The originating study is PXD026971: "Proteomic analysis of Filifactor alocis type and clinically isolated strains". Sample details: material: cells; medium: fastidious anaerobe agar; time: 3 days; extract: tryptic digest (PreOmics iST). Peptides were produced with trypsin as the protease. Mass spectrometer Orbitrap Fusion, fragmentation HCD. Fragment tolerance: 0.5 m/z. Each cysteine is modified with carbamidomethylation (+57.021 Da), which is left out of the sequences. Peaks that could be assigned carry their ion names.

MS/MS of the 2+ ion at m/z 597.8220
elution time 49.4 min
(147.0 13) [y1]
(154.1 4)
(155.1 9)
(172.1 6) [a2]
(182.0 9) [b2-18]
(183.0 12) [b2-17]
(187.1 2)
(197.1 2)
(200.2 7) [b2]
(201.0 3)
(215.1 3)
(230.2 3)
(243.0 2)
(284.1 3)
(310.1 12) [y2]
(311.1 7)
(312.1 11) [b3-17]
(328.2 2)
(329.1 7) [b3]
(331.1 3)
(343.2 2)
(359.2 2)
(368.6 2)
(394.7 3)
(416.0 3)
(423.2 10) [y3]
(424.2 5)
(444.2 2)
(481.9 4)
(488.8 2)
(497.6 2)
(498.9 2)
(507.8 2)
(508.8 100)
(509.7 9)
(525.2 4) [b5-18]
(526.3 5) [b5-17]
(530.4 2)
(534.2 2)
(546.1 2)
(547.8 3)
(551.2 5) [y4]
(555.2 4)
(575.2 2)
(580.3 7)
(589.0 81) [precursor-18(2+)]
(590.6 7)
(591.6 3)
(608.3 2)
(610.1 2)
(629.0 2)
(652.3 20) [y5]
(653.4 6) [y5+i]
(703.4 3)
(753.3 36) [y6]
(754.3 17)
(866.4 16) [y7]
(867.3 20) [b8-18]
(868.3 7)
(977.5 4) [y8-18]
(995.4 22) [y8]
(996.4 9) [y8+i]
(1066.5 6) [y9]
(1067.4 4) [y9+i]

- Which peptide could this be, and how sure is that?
  QAELTTQLYK [0.99]

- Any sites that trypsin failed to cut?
  No.

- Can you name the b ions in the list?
  b2 and b3.

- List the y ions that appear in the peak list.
  y1, y2, y3, y4, y5, y6, y7, y8 and y9.